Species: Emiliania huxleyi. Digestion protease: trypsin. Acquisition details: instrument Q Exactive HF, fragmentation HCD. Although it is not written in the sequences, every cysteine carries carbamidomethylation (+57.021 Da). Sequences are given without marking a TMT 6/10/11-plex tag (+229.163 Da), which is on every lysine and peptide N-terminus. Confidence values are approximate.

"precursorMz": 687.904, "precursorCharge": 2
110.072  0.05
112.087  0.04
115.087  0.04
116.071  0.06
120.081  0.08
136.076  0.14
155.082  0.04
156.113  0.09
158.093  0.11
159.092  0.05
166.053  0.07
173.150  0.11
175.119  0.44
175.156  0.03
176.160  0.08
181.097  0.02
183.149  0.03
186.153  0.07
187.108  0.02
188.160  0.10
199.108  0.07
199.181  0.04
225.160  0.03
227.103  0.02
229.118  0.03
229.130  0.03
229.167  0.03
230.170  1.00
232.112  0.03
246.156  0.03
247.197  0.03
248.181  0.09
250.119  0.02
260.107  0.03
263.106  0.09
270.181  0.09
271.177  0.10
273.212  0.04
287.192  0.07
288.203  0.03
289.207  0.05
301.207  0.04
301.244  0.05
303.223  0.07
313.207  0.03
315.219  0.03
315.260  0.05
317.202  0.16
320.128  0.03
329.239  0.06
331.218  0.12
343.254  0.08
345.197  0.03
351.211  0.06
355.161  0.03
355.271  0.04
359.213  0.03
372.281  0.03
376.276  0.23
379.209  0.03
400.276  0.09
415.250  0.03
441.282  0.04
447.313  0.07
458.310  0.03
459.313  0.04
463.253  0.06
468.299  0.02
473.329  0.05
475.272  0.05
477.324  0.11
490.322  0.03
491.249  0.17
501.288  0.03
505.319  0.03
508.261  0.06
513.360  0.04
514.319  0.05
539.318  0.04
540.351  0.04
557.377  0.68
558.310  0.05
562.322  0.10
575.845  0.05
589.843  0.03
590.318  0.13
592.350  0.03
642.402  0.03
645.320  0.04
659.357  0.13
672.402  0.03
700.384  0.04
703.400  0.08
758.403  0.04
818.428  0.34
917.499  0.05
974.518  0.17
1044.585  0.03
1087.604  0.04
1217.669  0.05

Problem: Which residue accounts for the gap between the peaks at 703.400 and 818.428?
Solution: Measured gap 115.028 versus residue mass 115.027: a match to aspartate (D).

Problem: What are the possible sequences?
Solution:
#1 TCVLDVGLIR	99%

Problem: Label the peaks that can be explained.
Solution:
112.087: imm R-NH3
158.093: y1-NH3
175.119: y1
230.170: intact tag
270.181: internal VGL
271.177: y2-NH3
288.203: y2
303.223: a1
331.218: b1
441.282: y4-NH3
458.310: y4
463.253: a2
491.249: b2
540.351: y5-NH3
557.377: y5
562.322: a3
590.318: b3
672.402: y6
703.400: b4
818.428: b5
917.499: b6
974.518: b7
1044.585: y9
1087.604: b8

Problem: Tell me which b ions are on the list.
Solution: b1, b2, b3, b4, b5, b6, b7 and b8.

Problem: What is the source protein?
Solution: Large ribosomal subunit protein uL18 C-terminal eukaryotes domain-containing protein (EMIHUDRAFT_434648, R1D1T8), residues 142 to 151 (not unique: other genes encoding it, 1).

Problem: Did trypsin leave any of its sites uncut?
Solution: Count: 0.